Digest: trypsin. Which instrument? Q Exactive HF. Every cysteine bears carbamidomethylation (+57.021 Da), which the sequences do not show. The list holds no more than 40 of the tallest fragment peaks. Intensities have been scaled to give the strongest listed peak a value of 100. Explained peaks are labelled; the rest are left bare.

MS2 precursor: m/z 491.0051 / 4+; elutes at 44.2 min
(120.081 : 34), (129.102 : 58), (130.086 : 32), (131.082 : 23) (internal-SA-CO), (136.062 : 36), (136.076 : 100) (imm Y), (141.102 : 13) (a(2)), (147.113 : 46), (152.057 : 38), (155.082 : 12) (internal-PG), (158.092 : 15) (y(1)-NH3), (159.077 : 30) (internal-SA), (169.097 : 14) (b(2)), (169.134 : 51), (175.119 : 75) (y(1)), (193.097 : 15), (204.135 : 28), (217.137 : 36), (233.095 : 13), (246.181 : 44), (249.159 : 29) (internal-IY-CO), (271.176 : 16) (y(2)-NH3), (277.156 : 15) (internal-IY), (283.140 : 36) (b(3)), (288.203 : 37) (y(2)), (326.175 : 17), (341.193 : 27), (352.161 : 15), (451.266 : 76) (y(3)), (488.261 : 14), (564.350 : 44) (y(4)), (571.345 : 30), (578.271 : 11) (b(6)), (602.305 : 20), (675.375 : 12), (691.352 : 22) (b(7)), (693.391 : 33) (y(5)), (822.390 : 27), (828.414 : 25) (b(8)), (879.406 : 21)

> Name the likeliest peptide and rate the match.
PANHSALHPGQSAEIYLR (99%)

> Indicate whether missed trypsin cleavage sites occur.
It has none.

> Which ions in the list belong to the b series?
b2, b3, b6, b7 and b8.

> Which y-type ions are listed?
y1, y2, y3, y4 and y5.